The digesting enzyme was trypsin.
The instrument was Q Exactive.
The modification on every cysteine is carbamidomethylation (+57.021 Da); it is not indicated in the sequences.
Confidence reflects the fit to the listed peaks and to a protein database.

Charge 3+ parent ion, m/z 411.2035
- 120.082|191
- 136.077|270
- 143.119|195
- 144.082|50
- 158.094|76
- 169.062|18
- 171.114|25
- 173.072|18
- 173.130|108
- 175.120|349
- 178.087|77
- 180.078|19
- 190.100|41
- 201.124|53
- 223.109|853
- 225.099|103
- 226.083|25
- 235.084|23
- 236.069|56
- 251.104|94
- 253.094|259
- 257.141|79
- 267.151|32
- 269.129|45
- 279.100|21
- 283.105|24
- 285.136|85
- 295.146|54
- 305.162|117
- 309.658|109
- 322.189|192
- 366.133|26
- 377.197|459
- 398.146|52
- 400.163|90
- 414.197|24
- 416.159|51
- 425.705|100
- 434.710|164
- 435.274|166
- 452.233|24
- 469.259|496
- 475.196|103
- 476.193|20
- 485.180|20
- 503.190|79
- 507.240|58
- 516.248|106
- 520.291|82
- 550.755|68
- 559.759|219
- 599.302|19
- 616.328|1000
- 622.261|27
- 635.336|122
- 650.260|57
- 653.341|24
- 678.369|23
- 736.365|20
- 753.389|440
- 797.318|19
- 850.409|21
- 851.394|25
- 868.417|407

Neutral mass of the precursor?
That works out to 1230.589 Da: (m/z − 1.00728) × 3.

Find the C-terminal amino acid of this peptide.
R = arginine.

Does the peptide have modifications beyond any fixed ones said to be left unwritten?
No modification to report.

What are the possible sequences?
ISYDHFFFR (firm)

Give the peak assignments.
ion	m/z
imm. F	120.08
imm. Y	136.08
y1-17	158.09
a2	173.13
y1	175.12
b2	201.12
internal SY-28	223.11
internal DH-28	225.10
internal SY	251.10
internal DH	253.09
internal HF-28	257.14
internal FF-28	267.15
internal YD	279.10
internal HF	285.14
internal FF	295.15
y2-17	305.16
y2	322.19
internal SYD	366.13
y5^2+	377.20
internal DHF	400.16
internal YDH	416.16
y6-18^2+	425.71
y6^2+	434.71
y3-17	452.23
y3	469.26
internal SYDH	503.19
y7-18^2+	507.24
y7^2+	516.25
y8-18^2+	550.76
y8^2+	559.76
y4-17	599.30
y4	616.33
y5-17	736.37
y5	753.39
y6-18	850.41
y6-17	851.39
y6	868.42

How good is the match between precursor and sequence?
Computed m/z 411.2013, giving +5.3 ppm error.

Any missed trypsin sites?
Zero.